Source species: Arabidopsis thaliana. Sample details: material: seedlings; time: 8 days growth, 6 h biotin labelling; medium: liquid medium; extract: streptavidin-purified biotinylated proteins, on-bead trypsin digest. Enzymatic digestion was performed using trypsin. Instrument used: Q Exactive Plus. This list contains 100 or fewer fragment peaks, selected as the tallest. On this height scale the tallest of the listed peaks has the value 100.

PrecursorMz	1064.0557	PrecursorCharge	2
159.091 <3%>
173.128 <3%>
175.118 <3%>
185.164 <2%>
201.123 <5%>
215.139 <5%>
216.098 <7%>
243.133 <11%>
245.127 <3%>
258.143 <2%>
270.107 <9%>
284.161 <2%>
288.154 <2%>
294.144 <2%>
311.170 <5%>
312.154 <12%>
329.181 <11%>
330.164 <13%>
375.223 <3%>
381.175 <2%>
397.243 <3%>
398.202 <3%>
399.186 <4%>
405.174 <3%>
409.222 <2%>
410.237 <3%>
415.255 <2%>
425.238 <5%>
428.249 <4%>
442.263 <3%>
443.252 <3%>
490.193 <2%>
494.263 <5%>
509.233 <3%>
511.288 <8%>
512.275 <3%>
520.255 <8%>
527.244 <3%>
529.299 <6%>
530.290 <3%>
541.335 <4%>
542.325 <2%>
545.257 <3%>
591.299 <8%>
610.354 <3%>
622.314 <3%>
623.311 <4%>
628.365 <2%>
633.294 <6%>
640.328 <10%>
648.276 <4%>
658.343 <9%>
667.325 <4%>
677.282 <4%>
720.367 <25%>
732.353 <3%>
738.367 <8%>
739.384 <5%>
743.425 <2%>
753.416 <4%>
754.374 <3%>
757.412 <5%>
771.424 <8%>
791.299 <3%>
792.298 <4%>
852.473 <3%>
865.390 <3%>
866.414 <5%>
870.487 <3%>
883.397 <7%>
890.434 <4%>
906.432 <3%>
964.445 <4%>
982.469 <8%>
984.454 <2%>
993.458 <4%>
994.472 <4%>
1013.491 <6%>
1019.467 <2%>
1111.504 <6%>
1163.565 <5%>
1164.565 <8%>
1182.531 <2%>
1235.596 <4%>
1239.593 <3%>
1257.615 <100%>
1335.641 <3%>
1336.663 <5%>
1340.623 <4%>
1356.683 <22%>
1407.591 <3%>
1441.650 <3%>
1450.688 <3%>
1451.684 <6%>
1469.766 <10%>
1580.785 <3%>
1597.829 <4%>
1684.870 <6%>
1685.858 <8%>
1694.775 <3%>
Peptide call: IESLSQLVPFFQFSEVEK, probability 0.99
Mods: none
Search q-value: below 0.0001
Peak assignments: 173.128 SL-CO internal, 201.123 SL internal, 215.139 a2, 216.098 SQ internal, 243.133 b2, 245.127 PF internal, 258.143 y2-H2O, 288.154 SLS internal, 311.170 LSQ-H2O internal, 312.154 b3-H2O, 329.181 LSQ internal, 330.164 b3, 375.223 y3, 415.255 a4, 425.238 b4-H2O, 428.249 SQLV internal, 442.263 LSQL internal, 443.252 b4, 512.275 b5-H2O, 520.255 PFFQ internal, 530.290 b5, 591.299 y5, 640.328 b6-H2O, 658.343 b6, 667.325 PFFQF internal, 720.367 y6-H2O, 738.367 y6, 743.425 a7, 753.416 b7-H2O, 771.424 b7, 852.473 b8-H2O, 866.414 y7, 870.487 b8, 1013.491 y8, 1239.593 y10-H2O, 1257.615 y10, 1356.683 y11, 1469.766 y12, 1580.785 y13-NH3, 1597.829 y13, 1684.870 y14